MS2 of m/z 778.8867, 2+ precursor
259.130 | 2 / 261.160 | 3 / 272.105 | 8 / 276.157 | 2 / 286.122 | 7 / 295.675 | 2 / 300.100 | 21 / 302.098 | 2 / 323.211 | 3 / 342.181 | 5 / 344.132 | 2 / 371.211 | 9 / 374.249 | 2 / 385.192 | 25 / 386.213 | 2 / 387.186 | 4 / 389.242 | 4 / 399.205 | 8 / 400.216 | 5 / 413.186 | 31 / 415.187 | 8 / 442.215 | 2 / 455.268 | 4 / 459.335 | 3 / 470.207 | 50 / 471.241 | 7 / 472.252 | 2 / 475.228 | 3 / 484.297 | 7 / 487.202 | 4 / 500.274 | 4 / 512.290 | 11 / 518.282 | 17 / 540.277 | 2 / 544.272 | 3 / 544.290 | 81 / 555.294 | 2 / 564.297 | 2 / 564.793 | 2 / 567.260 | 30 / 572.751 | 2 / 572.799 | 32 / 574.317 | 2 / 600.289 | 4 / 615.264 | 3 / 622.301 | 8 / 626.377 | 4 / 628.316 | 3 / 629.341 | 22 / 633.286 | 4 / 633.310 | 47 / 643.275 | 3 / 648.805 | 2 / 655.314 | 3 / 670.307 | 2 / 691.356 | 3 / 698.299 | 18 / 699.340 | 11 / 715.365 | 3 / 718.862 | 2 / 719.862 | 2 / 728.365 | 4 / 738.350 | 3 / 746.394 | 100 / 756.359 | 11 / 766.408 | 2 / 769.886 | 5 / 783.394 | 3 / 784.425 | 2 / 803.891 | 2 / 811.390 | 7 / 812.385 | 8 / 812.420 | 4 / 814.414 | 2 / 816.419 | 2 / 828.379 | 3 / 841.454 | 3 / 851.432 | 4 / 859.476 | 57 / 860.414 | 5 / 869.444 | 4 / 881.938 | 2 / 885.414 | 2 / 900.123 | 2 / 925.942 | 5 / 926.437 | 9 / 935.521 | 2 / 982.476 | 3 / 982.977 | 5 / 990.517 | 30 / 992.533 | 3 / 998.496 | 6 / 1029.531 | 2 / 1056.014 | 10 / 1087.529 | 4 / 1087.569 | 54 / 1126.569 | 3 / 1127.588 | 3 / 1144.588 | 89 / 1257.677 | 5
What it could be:
1. C[Pyro-carbamidomethyl]GVIGPMLIDEIEK, 0.70
Neutral mass: 1555.759 Da
Ion assignments:
276.16,y2 +EK
389.24,y3 +I
518.28,y4 +E
633.31,y5 +D
746.39,y6 +I
859.48,y7 +L
990.52,y8 +M
1087.57,y9 +P
544.29,y9²⁺
1144.59,y10 +G
572.80,y10²⁺
1257.68,y11 +I
629.34,y11²⁺
300.10,b3 +C[Pyro-carbamidomethyl]GV
413.19,b4 +I
470.21,b5 +G
567.26,b6 +P
698.30,b7 +M
811.39,b8 +L
259.13,y2-NH3
500.27,y4-H2O
272.11,a3
385.19,a4
442.22,a5
670.31,a7
783.39,a8
769.89,parent-H2O²⁺
286.12,int. GPM
399.21,int. IGPM
455.27,int. PMLI
487.20,int. DEIE
699.34,int. PMLIDE

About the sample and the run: Origin (species): Adineta vaga. Sample conditions: material: whole animal soluble protein extract. Proteins were cut into peptides with trypsin. Acquired on timsTOF Pro.